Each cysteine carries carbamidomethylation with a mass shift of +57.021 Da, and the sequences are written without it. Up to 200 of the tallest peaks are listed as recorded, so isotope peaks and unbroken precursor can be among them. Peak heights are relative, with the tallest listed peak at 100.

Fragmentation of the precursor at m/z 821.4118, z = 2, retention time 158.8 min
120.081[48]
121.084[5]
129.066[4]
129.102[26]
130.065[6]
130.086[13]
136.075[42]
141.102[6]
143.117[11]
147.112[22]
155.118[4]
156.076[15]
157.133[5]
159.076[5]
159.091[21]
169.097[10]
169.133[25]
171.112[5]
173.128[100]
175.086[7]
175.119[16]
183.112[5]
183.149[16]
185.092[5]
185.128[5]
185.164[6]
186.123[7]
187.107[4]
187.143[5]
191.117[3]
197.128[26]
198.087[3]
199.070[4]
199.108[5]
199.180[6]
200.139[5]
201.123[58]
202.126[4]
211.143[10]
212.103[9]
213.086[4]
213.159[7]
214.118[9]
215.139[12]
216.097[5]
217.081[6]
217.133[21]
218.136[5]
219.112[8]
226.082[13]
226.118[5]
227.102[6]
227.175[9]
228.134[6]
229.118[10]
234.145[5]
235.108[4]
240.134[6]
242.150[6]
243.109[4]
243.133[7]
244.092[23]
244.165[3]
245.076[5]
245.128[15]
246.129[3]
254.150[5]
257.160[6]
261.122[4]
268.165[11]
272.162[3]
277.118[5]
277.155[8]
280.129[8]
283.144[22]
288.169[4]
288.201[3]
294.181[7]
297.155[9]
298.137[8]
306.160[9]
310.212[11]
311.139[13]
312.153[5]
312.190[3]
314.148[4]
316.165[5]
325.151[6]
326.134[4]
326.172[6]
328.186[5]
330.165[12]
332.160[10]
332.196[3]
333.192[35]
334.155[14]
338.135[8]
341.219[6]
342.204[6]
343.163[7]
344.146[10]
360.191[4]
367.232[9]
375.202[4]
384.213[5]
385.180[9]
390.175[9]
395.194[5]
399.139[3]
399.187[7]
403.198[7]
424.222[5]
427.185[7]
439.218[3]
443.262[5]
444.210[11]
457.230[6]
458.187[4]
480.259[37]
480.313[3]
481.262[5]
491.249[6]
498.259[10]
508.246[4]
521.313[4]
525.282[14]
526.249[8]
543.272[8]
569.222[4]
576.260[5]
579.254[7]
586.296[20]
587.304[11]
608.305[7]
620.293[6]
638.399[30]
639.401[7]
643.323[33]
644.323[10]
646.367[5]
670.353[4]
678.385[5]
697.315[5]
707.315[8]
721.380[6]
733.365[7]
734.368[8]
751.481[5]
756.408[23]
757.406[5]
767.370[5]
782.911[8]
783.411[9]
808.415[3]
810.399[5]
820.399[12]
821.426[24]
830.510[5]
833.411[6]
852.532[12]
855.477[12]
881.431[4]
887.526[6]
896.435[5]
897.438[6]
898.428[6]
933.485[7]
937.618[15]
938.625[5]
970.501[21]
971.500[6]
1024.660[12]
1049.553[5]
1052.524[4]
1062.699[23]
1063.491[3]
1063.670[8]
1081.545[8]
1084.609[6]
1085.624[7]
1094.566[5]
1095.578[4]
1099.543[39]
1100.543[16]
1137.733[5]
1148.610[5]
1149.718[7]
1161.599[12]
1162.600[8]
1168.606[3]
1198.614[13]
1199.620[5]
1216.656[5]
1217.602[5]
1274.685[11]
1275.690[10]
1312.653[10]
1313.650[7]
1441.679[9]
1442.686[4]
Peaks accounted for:
147.11: y1 +K
333.19: y2 +W
480.26: y3 +F
643.32: y4 +Y
756.41: y5 +L
855.48: y6 +V
970.50: y7 +D
1099.54: y8 +E
1198.61: y9 +V
1312.65: y10 +N
201.12: b2 +SL
330.17: b3 +E
444.21: b4 +N
543.27: b5 +V
129.10: y1-H2O
130.09: y1-NH3
316.17: y2-NH3
183.11: b2-H2O
312.15: b3-H2O
427.19: b4-NH3
526.25: b5-NH3
173.13: a2
185.16: internal VL-CO
186.12: internal NV-CO
213.16: internal VL
214.12: internal NV
215.14: internal LE-CO
216.10: internal EN-CO
217.08: internal ED-CO
226.08: internal EN-H2O
229.12: internal VE
243.13: internal LE
244.09: internal EN
245.08: internal ED
277.16: internal LY
283.14: internal YF-CO
306.16: internal FW-CO
311.14: internal YF
325.15: internal ENV-H2O
326.13: internal VED-H2O
328.19: internal DVL
334.16: internal FW
343.16: internal ENV
344.15: internal VED
424.22: internal LYF
457.23: internal EDVL
458.19: internal NVED
491.25: internal DVLY
120.08: F immonium
136.08: Y immonium
159.09: W immonium
121.08: F immonium isotope
202.13: b2 isotope
481.26: y3 isotope
644.32: y4 isotope
757.41: y5 isotope
971.50: y7 isotope
1100.54: y8 isotope
1199.62: y9 isotope
1313.65: y10 isotope
Putative IDs:
1) SLENVEDVLYFWK (prob. 99%)
PTMs: none
Bond coverage: 11 of 12
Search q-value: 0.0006
From protein: Mitochondrial adenyl nucleotide antiporter SLC25A23 (Slc25a23, Q6GQS1)
Protein positions: 145-157
Organism: Mus musculus
Specificity: one end was not made by the enzyme
Residues the ladder does not order: S1-L2

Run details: The sample under study is from Mus musculus. Experimental condition: genotype: wild type. Peptides were generated by digestion with trypsin. Peptides were fragmented with HCD and the spectra were recorded on Q Exactive Plus.